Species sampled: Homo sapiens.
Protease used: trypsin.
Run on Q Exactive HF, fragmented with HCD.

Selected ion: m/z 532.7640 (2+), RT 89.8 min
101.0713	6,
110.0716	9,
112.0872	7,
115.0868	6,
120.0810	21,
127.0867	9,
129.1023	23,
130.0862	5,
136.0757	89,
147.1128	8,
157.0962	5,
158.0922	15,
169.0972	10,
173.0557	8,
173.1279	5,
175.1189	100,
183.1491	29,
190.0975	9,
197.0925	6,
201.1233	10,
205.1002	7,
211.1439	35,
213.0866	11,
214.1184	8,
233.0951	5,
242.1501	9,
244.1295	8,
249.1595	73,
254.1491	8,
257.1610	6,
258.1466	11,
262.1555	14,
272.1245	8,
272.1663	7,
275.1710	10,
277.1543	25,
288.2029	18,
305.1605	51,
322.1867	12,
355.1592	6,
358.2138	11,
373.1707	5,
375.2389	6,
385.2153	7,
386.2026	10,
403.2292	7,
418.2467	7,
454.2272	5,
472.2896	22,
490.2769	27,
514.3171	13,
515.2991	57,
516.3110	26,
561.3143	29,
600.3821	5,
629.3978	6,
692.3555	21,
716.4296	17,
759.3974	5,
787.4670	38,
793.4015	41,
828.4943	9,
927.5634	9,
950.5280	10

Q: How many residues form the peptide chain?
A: Number of residues: 10.

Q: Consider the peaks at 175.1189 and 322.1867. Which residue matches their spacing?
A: Gap of 147.0678 observed, consistent with residue mass 147.0684 for phenylalanine (F).

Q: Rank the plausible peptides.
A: DGVTMAPAFR
P(correct): 99%

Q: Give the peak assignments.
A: 112.0872 imm R-NH3, 120.0810 imm F, 158.0922 y1-NH3, 173.0557 b2, 175.1189 y1, 244.1295 a3, 258.1466 internal-GVT, 272.1245 b3, 305.1605 y2-NH3, 322.1867 y2, 355.1592 b4-H2O, 373.1707 b4, 490.2769 y4, 561.3143 y5, 692.3555 y6, 793.4015 y7
Apparently also in the isolation window: VNPDLQVEVKPSIR/3 at m/z 531.97, with 214.1184 b2, 288.2029 y2, 472.2896 y4, 600.3821 y5, 828.4943 y7, 927.5634 y8